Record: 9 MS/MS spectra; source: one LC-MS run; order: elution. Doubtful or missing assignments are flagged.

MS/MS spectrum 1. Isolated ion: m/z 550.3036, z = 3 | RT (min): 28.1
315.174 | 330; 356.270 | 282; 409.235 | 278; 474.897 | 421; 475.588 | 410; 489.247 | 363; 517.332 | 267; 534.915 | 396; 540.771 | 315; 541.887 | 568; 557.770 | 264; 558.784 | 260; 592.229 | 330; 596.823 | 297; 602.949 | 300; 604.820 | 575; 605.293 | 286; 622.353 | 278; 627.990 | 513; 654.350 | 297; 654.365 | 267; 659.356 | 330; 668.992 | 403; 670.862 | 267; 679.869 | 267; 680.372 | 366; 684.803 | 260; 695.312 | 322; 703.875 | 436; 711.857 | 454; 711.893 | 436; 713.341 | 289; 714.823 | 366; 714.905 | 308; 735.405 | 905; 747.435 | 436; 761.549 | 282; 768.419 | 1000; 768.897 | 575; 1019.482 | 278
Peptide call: ILDVKDAM(ox)TETLKR, 0.90
Explained intensity: 28% | Observed mass: 1647.889 Da | Residues whose order the peaks leave open: D6-M8, T9-R14
Peak assignments:
315.174 | 330 (?); 356.270 | 282 (?); 409.235 | 278 (?); 474.897 | 421 (?); 475.588 | 410 (?); 489.247 | 363 (?); 517.332 | 267 (?); 534.915 | 396 (?); 540.771 | 315 (y9 2+); 541.887 | 568 (?); 557.770 | 264 (b10-H2O 2+); 558.784 | 260 (?); 592.229 | 330 (?); 596.823 | 297 (?); 602.949 | 300 (?); 604.820 | 575 (y10 2+); 605.293 | 286 (?); 622.353 | 278 (y11-CH4SO 2+); 627.990 | 513 (?); 654.350 | 297 (y11 2+); 654.365 | 267 (?); 659.356 | 330 (?); 668.992 | 403 (?); 670.862 | 267 (?); 679.869 | 267 (y12-CH4SO 2+); 680.372 | 366 (y12-CH4SO 2+ isotope); 684.803 | 260 (?); 695.312 | 322 (?); 703.875 | 436 (?); 711.857 | 454 (y12 2+); 711.893 | 436 (?); 713.341 | 289 (?); 714.823 | 366 (?); 714.905 | 308 (?); 735.405 | 905 (?); 747.435 | 436 (y6); 761.549 | 282 (?); 768.419 | 1000 (y13 2+); 768.897 | 575 (?); 1019.482 | 278 (?)

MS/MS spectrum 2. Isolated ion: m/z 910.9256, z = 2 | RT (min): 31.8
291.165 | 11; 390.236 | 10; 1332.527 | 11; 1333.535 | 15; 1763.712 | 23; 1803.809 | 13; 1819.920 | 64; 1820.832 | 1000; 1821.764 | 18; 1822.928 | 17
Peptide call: FREFYQC(cam)DADVVGSK, 0.60; something else, 0.40
Observed mass: 1819.837 Da
Peak assignments:
291.165 | 11 (y3); 390.236 | 10 (y4); 1332.527 | 11 (b10); 1333.535 | 15 (b10 isotope); 1763.712 | 23 (?); 1803.809 | 13 (?); 1819.920 | 64 (?); 1820.832 | 1000 (p); 1821.764 | 18 (?); 1822.928 | 17 (?)

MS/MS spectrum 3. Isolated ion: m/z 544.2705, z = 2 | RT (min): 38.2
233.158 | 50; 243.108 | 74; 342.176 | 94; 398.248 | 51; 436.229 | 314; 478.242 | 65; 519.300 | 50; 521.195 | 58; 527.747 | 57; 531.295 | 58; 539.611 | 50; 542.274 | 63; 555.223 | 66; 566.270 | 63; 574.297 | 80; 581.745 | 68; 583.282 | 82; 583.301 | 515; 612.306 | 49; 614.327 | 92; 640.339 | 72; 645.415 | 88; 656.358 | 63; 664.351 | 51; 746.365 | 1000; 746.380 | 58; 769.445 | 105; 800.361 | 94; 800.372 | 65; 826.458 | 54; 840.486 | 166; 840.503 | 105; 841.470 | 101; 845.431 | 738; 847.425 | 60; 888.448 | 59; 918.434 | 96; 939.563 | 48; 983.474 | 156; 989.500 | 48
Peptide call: NQVYFGFGR, 0.99
Explained intensity: 54% | Observed mass: 1086.526 Da | Residues whose order the peaks leave open: N1-Q2, G6-R9
Peak assignments:
233.158 | 50 (?); 243.108 | 74 (b2); 342.176 | 94 (b3); 398.248 | 51 (?); 436.229 | 314 (y4); 478.242 | 65 (?); 519.300 | 50 (?); 521.195 | 58 (?); 527.747 | 57 (?); 531.295 | 58 (?); 539.611 | 50 (?); 542.274 | 63 (?); 555.223 | 66 (?); 566.270 | 63 (y5-NH3); 574.297 | 80 (?); 581.745 | 68 (?); 583.282 | 82 (?); 583.301 | 515 (y5); 612.306 | 49 (?); 614.327 | 92 (?); 640.339 | 72 (?); 645.415 | 88 (?); 656.358 | 63 (?); 664.351 | 51 (?); 746.365 | 1000 (y6); 746.380 | 58 (?); 769.445 | 105 (?); 800.361 | 94 (?); 800.372 | 65 (?); 826.458 | 54 (?); 840.486 | 166 (?); 840.503 | 105 (?); 841.470 | 101 (?); 845.431 | 738 (y7); 847.425 | 60 (?); 888.448 | 59 (?); 918.434 | 96 (?); 939.563 | 48 (?); 983.474 | 156 (?); 989.500 | 48 (?)

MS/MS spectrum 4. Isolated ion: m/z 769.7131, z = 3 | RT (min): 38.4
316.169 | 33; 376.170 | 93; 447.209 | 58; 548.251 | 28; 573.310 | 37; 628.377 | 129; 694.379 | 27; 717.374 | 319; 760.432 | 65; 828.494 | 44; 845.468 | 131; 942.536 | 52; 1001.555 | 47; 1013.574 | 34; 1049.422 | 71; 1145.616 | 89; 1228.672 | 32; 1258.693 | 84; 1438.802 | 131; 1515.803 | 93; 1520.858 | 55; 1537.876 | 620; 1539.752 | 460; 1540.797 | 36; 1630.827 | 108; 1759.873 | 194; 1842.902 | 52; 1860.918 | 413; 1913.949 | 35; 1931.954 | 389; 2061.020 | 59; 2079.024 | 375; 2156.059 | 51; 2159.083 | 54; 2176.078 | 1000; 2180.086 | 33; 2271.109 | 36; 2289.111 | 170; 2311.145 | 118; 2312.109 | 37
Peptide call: MPFATEDQEIGSGVKPVMQSR, 0.99
Explained intensity: 63% | Observed mass: 2306.117 Da | Residues whose order the peaks leave open: G11-S12, G13-V14, P16-R21
Peak assignments:
316.169 | 33 (internal-PFA); 376.170 | 93 (b3); 447.209 | 58 (b4); 548.251 | 28 (b5); 573.310 | 37 (y11 2+); 628.377 | 129 (?); 694.379 | 27 (y13 2+); 717.374 | 319 (y6); 760.432 | 65 (?); 828.494 | 44 (?); 845.468 | 131 (y7); 942.536 | 52 (?); 1001.555 | 47 (y9); 1013.574 | 34 (?); 1049.422 | 71 (b9); 1145.616 | 89 (y11); 1228.672 | 32 (?); 1258.693 | 84 (y12); 1438.802 | 131 (?); 1515.803 | 93 (y14); 1520.858 | 55 (?); 1537.876 | 620 (?); 1539.752 | 460 (?); 1540.797 | 36 (?); 1630.827 | 108 (y15); 1759.873 | 194 (y16); 1842.902 | 52 (y17-H2O); 1860.918 | 413 (y17); 1913.949 | 35 (y18-H2O); 1931.954 | 389 (y18); 2061.020 | 59 (y19-H2O); 2079.024 | 375 (y19); 2156.059 | 51 (?); 2159.083 | 54 (?); 2176.078 | 1000 (y20); 2180.086 | 33 (?); 2271.109 | 36 (?); 2289.111 | 170 (?); 2311.145 | 118 (?); 2312.109 | 37 (?)

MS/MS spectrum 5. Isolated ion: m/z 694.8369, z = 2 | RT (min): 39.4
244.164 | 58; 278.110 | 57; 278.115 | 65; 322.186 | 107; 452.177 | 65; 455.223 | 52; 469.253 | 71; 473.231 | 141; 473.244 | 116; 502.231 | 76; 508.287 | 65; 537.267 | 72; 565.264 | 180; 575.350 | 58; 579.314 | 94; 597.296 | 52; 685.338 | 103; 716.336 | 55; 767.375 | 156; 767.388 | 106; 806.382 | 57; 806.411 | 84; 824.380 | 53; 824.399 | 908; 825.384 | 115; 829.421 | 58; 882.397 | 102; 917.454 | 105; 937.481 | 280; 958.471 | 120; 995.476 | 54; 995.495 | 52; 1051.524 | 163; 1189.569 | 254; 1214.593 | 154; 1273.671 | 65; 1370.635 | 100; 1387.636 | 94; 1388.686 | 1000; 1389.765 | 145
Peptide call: SSYNLGGMSFTPK, 0.99
Explained intensity: 38% | Observed mass: 1387.659 Da | Residues whose order the peaks leave open: G7-M8, S9-T11, P12-K13
Peak assignments:
244.164 | 58 (y2); 278.110 | 57 (?); 278.115 | 65 (?); 322.186 | 107 (?); 452.177 | 65 (b4); 455.223 | 52 (?); 469.253 | 71 (?); 473.231 | 141 (?); 473.244 | 116 (?); 502.231 | 76 (?); 508.287 | 65 (?); 537.267 | 72 (a5); 565.264 | 180 (b5); 575.350 | 58 (?); 579.314 | 94 (y5); 597.296 | 52 (?); 685.338 | 103 (?); 716.336 | 55 (?); 767.375 | 156 (y7); 767.388 | 106 (?); 806.382 | 57 (y8-H2O); 806.411 | 84 (?); 824.380 | 53 (?); 824.399 | 908 (y8); 825.384 | 115 (?); 829.421 | 58 (?); 882.397 | 102 (?); 917.454 | 105 (?); 937.481 | 280 (y9); 958.471 | 120 (?); 995.476 | 54 (?); 995.495 | 52 (?); 1051.524 | 163 (y10); 1189.569 | 254 (?); 1214.593 | 154 (y11); 1273.671 | 65 (?); 1370.635 | 100 (?); 1387.636 | 94 (?); 1388.686 | 1000 (?); 1389.765 | 145 (?)

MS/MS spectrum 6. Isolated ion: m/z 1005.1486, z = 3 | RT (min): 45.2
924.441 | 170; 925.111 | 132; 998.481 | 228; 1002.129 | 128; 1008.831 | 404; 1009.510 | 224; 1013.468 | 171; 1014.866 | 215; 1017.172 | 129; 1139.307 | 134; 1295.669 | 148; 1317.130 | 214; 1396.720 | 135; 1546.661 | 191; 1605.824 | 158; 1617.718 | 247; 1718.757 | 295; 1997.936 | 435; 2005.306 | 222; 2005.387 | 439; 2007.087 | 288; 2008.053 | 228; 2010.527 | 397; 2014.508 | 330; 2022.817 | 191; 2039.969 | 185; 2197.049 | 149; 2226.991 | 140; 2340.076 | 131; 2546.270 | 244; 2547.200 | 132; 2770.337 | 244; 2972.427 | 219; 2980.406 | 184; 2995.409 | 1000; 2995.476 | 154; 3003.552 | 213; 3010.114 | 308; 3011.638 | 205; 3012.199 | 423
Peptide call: GWHSSYVDTYNVHATPTYFILDANNK, 0.90
Explained intensity: 22% | Observed mass: 3012.424 Da | Residues whose order the peaks leave open: G1-W2, S5-V7, D8-H13, P16-F19, L21-K26
Peak assignments:
924.441 | 170 (?); 925.111 | 132 (?); 998.481 | 228 (?); 1002.129 | 128 (?); 1008.831 | 404 (?); 1009.510 | 224 (?); 1013.468 | 171 (?); 1014.866 | 215 (?); 1017.172 | 129 (?); 1139.307 | 134 (?); 1295.669 | 148 (y11); 1317.130 | 214 (y23 2+); 1396.720 | 135 (y12); 1546.661 | 191 (b13); 1605.824 | 158 (?); 1617.718 | 247 (b14); 1718.757 | 295 (b15); 1997.936 | 435 (?); 2005.306 | 222 (?); 2005.387 | 439 (?); 2007.087 | 288 (?); 2008.053 | 228 (?); 2010.527 | 397 (?); 2014.508 | 330 (?); 2022.817 | 191 (?); 2039.969 | 185 (?); 2197.049 | 149 (y19); 2226.991 | 140 (b19); 2340.076 | 131 (b20); 2546.270 | 244 (y22); 2547.200 | 132 (?); 2770.337 | 244 (y24); 2972.427 | 219 (?); 2980.406 | 184 (?); 2995.409 | 1000 (?); 2995.476 | 154 (?); 3003.552 | 213 (?); 3010.114 | 308 (?); 3011.638 | 205 (?); 3012.199 | 423 (?)

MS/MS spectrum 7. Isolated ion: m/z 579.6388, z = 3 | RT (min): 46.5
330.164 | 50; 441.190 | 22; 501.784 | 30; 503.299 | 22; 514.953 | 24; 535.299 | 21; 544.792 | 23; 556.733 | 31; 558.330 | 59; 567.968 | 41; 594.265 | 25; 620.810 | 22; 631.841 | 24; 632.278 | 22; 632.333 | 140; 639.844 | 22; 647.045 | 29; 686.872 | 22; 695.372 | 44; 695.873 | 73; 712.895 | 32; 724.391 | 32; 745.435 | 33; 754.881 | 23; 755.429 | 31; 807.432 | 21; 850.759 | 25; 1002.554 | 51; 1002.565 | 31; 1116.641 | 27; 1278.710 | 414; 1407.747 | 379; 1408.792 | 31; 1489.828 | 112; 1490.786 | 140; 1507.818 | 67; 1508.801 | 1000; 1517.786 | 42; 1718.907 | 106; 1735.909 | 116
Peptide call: DLTEYLEKLEEAKR, 0.99
Explained intensity: 72% | Organism: Chryseobacterium nematophagum | Observed mass: 1735.895 Da | Residues whose order the peaks leave open: D1-L2, E7-K8, E11-R14
Peak assignments:
330.164 | 50 (b3); 441.190 | 22 (b4-H2O); 501.784 | 30 (y8 2+); 503.299 | 22 (y4); 514.953 | 24 (?); 535.299 | 21 (?); 544.792 | 23 (?); 556.733 | 31 (?); 558.330 | 59 (y9 2+); 567.968 | 41 (?); 594.265 | 25 (?); 620.810 | 22 (?); 631.841 | 24 (?); 632.278 | 22 (?); 632.333 | 140 (y5); 639.844 | 22 (y10 2+); 647.045 | 29 (?); 686.872 | 22 (?); 695.372 | 44 (y11-H2O 2+); 695.873 | 73 (y11-NH3 2+); 712.895 | 32 (?); 724.391 | 32 (?); 745.435 | 33 (y6); 754.881 | 23 (?); 755.429 | 31 (?); 807.432 | 21 (?); 850.759 | 25 (?); 1002.554 | 51 (y8); 1002.565 | 31 (?); 1116.641 | 27 (?); 1278.710 | 414 (y10); 1407.747 | 379 (y11); 1408.792 | 31 (?); 1489.828 | 112 (?); 1490.786 | 140 (y12-H2O); 1507.818 | 67 (?); 1508.801 | 1000 (y12); 1517.786 | 42 (?); 1718.907 | 106 (?); 1735.909 | 116 (?)

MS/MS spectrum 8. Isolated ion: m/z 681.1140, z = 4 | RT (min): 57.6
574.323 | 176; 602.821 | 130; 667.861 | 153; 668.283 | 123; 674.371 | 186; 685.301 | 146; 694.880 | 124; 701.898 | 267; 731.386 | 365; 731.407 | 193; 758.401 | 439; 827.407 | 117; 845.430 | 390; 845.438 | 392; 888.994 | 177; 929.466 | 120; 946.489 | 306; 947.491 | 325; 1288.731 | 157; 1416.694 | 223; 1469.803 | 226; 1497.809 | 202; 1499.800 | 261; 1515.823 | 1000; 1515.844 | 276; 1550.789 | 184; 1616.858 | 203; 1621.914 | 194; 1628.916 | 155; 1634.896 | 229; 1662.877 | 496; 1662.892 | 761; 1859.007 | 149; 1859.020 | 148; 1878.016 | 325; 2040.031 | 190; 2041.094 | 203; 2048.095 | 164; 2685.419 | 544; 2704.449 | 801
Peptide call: IFLRDDDKSLIAQFLTNGTESIPK, 0.90
Explained intensity: 39% | Organism: Chryseobacterium nematophagum | Observed mass: 2720.427 Da | Residues whose order the peaks leave open: I1-A12, T19-K24
Peak assignments:
574.323 | 176 (?); 602.821 | 130 (?); 667.861 | 153 (y12 2+); 668.283 | 123 (?); 674.371 | 186 (y6); 685.301 | 146 (?); 694.880 | 124 (?); 701.898 | 267 (?); 731.386 | 365 (y7); 731.407 | 193 (?); 758.401 | 439 (?); 827.407 | 117 (?); 845.430 | 390 (?); 845.438 | 392 (y8); 888.994 | 177 (?); 929.466 | 120 (y9-NH3); 946.489 | 306 (y9); 947.491 | 325 (y9 isotope); 1288.731 | 157 (?); 1416.694 | 223 (?); 1469.803 | 226 (?); 1497.809 | 202 (b13-H2O); 1499.800 | 261 (?); 1515.823 | 1000 (b13); 1515.844 | 276 (?); 1550.789 | 184 (?); 1616.858 | 203 (?); 1621.914 | 194 (?); 1628.916 | 155 (?); 1634.896 | 229 (a14); 1662.877 | 496 (?); 1662.892 | 761 (b14); 1859.007 | 149 (b16-H2O); 1859.020 | 148 (?); 1878.016 | 325 (?); 2040.031 | 190 (?); 2041.094 | 203 (?); 2048.095 | 164 (b18); 2685.419 | 544 (?); 2704.449 | 801 (?)

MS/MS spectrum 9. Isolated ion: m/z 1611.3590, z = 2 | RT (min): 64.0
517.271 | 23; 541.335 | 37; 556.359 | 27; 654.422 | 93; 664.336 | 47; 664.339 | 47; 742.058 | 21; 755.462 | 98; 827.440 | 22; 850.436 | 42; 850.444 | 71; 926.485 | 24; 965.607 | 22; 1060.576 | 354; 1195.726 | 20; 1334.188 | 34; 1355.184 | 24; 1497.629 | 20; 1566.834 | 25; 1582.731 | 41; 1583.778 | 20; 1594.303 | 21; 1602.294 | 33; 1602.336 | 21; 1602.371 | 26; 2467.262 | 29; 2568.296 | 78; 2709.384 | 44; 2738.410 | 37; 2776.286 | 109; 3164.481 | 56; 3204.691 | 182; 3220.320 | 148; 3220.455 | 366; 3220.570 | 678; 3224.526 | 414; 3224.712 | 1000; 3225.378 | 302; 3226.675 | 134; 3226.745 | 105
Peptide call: AVLISAVTPIMVQNENNPNGVPISVFNDIR, 0.90
Explained intensity: 19% | Organism: Chryseobacterium nematophagum | Observed mass: 3220.703 Da | Residues whose order the peaks leave open: A1-S5, P9-I10, M11-V12, Q13-E15, N16-V21, P22-I23, S24-V25, N27-R30
Peak assignments:
517.271 | 23 (y4); 541.335 | 37 (?); 556.359 | 27 (?); 654.422 | 93 (b7); 664.336 | 47 (?); 664.339 | 47 (y5); 742.058 | 21 (?); 755.462 | 98 (b8); 827.440 | 22 (?); 850.436 | 42 (?); 850.444 | 71 (y7); 926.485 | 24 (?); 965.607 | 22 (b10); 1060.576 | 354 (y9); 1195.726 | 20 (b12); 1334.188 | 34 (y24 2+); 1355.184 | 24 (?); 1497.629 | 20 (?); 1566.834 | 25 (b15); 1582.731 | 41 (?); 1583.778 | 20 (?); 1594.303 | 21 (?); 1602.294 | 33 (?); 1602.336 | 21 (p-H2O 2+); 1602.371 | 26 (?); 2467.262 | 29 (y22); 2568.296 | 78 (y23); 2709.384 | 44 (?); 2738.410 | 37 (y25); 2776.286 | 109 (?); 3164.481 | 56 (?); 3204.691 | 182 (?); 3220.320 | 148 (?); 3220.455 | 366 (?); 3220.570 | 678 (?); 3224.526 | 414 (?); 3224.712 | 1000 (?); 3225.378 | 302 (?); 3226.675 | 134 (?); 3226.745 | 105 (?)

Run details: The material is from Chryseobacterium nematophagum. Recorded for this sample: material: culture supernatant (secreted proteins); time: overnight culture; extract: TCA precipitation. The digestion used trypsin. Spectrometer: timsTOF HT.